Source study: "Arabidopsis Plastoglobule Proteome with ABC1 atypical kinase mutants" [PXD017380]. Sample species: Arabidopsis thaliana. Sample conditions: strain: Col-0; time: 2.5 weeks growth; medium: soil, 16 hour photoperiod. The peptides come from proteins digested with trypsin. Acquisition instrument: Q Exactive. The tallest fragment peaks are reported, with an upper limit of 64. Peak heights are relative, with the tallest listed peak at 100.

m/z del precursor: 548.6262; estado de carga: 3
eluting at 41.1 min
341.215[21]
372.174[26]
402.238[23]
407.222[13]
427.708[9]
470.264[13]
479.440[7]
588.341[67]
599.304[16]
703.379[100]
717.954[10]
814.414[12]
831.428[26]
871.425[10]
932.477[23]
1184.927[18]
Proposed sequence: NLIEEITQDSVNLR [99%]
Modifications: none; Elemental formula: C69H118N20O26; Monoisotopic mass: 1642.8526 Da; Bond coverage: 8 of 13; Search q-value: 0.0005; Residues the ladder does not order: N1-I3, S10-V11, N12-R14
Fragment annotation: 402.238 -> y(3), 588.341 -> y(5), 703.379 -> y(6), 831.428 -> y(7), 932.477 -> y(8), 341.215 -> b(3), 470.264 -> b(4), 599.304 -> b(5), 814.414 -> y(7)-NH3, 407.222 -> y(7)-H2O^2, 372.174 -> internal IEE